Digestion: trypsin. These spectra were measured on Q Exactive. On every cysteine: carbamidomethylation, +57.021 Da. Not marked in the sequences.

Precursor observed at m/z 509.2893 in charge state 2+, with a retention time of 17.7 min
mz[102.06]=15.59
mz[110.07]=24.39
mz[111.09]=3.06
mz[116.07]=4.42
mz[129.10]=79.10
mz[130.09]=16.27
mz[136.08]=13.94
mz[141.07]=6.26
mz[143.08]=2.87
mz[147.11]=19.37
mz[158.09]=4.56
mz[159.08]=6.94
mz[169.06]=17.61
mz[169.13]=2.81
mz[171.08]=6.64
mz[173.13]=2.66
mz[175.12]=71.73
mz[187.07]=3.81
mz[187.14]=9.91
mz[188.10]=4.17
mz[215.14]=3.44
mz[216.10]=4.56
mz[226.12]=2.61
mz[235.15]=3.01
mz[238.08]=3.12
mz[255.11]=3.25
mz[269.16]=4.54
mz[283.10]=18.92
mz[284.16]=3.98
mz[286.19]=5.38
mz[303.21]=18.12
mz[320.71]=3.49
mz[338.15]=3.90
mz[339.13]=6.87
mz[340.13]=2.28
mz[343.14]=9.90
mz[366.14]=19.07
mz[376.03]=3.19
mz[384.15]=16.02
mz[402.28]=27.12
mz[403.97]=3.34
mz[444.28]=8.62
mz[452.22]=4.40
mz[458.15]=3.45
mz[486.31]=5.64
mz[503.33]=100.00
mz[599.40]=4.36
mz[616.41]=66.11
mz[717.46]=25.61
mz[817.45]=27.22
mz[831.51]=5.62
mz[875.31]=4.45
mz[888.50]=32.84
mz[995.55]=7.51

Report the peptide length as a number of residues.
It contains 9 residues.

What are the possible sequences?
EGNTLTVKR - very strong, 99%

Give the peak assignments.
175.12: y1+, 303.21: y2+, 402.28: y3+, 503.33: y4+, 616.41: y5+, 717.46: y6+, 831.51: y7+, 187.07: b2+, 158.09: y1-NH3+, 286.19: y2-NH3+, 486.31: y4-NH3+, 169.06: b2-H2O+, 283.10: b3-H2O+, 384.15: b4-H2O+, 102.06: a1+, 159.08: a2+, 187.14: TL-CO internal, 188.10: NT-CO internal, 215.14: TL internal, 216.10: NT internal

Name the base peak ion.
m/z 503.33: y4+, the last 4 residues (TVKR), charge 1+.

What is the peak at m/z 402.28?
The annotation at m/z 402.28 is y3+, which stands for the last 3 residues (VKR), charge 1+.

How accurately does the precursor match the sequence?
Against the calculated m/z of 509.2880, the error is +2.5 ppm.

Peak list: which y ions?
y1, y2, y3, y4, y5, y6 and y7.